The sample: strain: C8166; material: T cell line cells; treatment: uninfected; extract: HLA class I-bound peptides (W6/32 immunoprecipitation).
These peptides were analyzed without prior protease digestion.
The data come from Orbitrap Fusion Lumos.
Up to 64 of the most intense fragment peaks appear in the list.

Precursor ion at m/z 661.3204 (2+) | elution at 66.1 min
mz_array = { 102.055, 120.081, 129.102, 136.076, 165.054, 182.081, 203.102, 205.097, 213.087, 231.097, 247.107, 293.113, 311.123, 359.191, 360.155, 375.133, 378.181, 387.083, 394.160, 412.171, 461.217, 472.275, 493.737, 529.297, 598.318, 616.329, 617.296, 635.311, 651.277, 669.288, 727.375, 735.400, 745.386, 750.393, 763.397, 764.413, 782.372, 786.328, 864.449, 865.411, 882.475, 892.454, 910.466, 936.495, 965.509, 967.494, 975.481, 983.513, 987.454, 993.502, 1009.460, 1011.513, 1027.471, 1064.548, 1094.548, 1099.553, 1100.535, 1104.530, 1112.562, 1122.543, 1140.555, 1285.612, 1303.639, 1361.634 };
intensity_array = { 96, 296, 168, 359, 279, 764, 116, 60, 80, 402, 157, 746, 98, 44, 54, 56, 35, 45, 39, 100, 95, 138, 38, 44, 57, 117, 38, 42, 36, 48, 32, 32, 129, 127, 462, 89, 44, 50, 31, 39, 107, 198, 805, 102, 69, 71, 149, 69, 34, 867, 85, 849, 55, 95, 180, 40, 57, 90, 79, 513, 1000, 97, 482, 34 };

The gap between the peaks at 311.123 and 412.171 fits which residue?
The gap comes to 101.048. The residue that fits is threonine (T), residue mass 101.048.

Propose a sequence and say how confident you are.
1) KTELGSFFTEY - confident

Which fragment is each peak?
imm E at 102.055, imm F at 120.081, imm Y at 136.076, y1 at 182.081, int. TE-CO at 203.102, int. TE-H2O at 213.087, int. TE at 231.097, y2-H2O at 293.113, y2 at 311.123, b3 at 359.191, y3-H2O at 394.160, y3 at 412.171, b4 at 472.275, b5 at 529.297, b6-H2O at 598.318, b6 at 616.329, a7 at 735.400, b7-H2O at 745.386, b7 at 763.397, a8 at 882.475, b8-H2O at 892.454, b8 at 910.466, a9 at 983.513, b9-H2O at 993.502, b9 at 1011.513, a10 at 1112.562, b10-H2O at 1122.543, b10 at 1140.555

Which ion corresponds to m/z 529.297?
Assignment for m/z 529.297: b5, i.e. the first 5 residues (KTELG), charge 1+.